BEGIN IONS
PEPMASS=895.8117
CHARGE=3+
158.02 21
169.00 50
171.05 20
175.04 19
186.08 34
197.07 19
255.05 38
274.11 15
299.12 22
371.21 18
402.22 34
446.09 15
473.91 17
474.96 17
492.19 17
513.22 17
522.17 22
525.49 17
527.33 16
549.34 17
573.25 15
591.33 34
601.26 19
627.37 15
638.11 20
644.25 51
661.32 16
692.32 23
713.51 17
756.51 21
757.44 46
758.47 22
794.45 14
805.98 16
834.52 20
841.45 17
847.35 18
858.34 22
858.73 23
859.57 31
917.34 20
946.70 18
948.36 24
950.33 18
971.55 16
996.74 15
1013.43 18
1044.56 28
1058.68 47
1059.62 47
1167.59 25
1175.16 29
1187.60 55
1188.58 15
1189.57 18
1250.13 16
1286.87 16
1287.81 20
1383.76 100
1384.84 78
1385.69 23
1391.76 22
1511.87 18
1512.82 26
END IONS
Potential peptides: {"[+57.0215]-GASFAVADATLLGAPVESLTLNQQVR": 0.55}
Precursor neutral mass: 2684.413 Da
Identified fragments: 158.02 a2 or y1-NH3, 175.04 y1, 186.08 b2, 255.05 b3-H2O, 274.11 y2, 402.22 y3, 513.22 y4-NH3, 627.37 y5-NH3, 644.25 y5, 661.32 b7, 756.51 y14(2+), 757.44 y6, 758.47 y6 isotope, 841.45 y7-NH3, 847.35 b9, 858.34 y7 or b18(2+), 946.70 y18-H2O(2+), 948.36 b10, 971.55 y8, 1058.68 y9, 1187.60 y10, 1188.58 y10 isotope, 1383.76 y12, 1384.84 y12 isotope, 1511.87 y14

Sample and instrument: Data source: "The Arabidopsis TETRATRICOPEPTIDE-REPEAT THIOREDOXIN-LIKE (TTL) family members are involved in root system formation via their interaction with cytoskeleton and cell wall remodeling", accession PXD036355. The biological material was derived from Arabidopsis thaliana. Sample details: material: seedlings (2-week-old); extract: anti-GFP immunoprecipitate. Digestion of the proteins employed trypsin. Note that the instrument was Orbitrap Fusion. Fragment tolerance: 0.5 m/z.